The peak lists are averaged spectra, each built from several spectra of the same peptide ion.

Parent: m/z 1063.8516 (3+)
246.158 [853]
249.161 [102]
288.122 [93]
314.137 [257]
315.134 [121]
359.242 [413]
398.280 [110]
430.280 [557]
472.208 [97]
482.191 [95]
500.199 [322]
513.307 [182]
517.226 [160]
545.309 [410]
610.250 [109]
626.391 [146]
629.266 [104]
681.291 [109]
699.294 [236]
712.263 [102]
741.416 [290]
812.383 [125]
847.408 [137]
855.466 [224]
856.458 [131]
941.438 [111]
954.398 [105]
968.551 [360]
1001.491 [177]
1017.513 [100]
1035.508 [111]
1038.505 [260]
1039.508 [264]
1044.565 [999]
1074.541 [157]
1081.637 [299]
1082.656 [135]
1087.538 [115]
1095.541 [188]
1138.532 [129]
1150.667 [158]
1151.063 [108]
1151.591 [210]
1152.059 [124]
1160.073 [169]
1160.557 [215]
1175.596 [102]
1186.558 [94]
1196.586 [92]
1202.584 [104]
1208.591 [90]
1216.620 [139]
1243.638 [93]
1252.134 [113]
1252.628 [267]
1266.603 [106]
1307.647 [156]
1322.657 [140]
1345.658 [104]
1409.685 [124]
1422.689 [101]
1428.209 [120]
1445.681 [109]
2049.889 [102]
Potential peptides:
* KLGVDIDNLLC[Carbamidomethyl]SQPDTGEQALEIC[Dioxidation]DALAR 90%
Elemental formula: C132H221N37O50S2
Explained intensity: 42%
Cleavages seen: 11 of 28
Protein: Protein RecA (recA, P0A7G6)
Location: 107-135
Interpreted peaks: 246.158 -> y2, 430.280 -> y4, 359.242 -> y3, 545.309 -> y5, 968.551 -> b9, 500.199 -> int(PDTGE), 1081.637 -> b10, 741.416 -> b7, 314.137 -> int(PDT), 855.466 -> b8, 513.307 -> b5, 626.391 -> b6, 1082.656 -> b10 M+1, 856.458 -> b8 M+1, 315.134 -> int(GEQ), 398.280 -> b4, 1345.658 -> y12-H2O, 1017.513 -> y9-H2O, 288.122 -> int(TGE)

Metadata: The sample was obtained from Escherichia coli. Fragmentation was carried out by HCD.